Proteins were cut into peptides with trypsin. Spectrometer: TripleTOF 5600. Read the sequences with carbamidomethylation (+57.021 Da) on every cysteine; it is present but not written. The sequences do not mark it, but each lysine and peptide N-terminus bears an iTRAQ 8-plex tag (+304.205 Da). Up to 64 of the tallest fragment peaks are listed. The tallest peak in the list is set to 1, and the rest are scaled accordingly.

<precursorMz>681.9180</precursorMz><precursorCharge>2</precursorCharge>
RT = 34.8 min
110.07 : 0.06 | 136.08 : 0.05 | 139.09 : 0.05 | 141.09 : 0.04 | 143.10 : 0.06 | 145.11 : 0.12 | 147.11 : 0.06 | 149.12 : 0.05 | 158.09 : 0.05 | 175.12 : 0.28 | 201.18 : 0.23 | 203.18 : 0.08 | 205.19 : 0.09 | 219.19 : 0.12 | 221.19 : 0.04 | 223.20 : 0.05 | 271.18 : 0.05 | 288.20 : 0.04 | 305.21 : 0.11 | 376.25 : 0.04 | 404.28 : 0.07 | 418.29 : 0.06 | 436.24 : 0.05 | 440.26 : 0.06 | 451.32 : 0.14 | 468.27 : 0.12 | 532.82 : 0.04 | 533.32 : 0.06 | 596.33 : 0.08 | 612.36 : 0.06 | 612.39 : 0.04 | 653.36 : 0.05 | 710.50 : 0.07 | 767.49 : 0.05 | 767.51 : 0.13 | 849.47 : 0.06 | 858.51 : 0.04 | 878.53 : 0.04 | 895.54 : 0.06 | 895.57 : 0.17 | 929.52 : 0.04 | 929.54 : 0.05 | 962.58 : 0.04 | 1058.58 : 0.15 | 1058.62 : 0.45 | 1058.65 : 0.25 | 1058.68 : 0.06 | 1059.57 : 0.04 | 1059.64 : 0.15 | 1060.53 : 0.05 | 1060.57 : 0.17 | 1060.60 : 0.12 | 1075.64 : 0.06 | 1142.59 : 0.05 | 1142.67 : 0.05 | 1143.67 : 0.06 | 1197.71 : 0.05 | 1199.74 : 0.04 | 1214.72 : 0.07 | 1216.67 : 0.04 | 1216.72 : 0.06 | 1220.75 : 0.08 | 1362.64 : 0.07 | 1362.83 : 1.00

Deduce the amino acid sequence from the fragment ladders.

In neutral form, the 2+ precursor at m/z 681.9180 has a mass of 1361.821 Da.

The y ladder begins at 19.018 (water plus a proton) and is read from the C-terminus:
y1 175.12: +156.10 = R
y2 288.20: +113.08 = L/I
y 710.50: +422.30 = a stretch that the mass alone does not identify
y 767.51: +57.01 = G
y 895.57: +128.06 = Q
MH+ - last y ion: 467.26 = Y with the terminal +304.21

For the b series, read from the N-terminus and start from a proton (1.007):
b1 468.27: +467.26 = Y with the terminal +304.21
b2 596.33: +128.06 = Q
b3 653.36: +57.03 = G
b5 849.47: +196.11 = maybe P + V; order not shown
b7 1075.64: +226.17 = possibly L/I + L/I
Whole peptide (MH+, less water) minus the last b ion: 269.18 = maybe L/I + R; order not shown

Sequence with mass gaps: YQG<gap 196.11><gap 226.17>LR. Read L as L or I.

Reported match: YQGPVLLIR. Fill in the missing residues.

196.11 = PV (calculated 196.121)
226.17 = LL (calculated 226.168)
The peptide's calculated mass is 1361.834 Da.

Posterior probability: 0.99
Annotated peaks:
136.08 immonium Y
158.09 y1-NH3
175.12 y1
271.18 y2-NH3
288.20 y2
305.21 cleaved tag
468.27 b1
596.33 b2
653.36 b3
710.50 y6
767.51 y7
849.47 b5
878.53 y8-NH3
895.57 y8
962.58 b6
1058.62 b7-NH3
1075.64 b7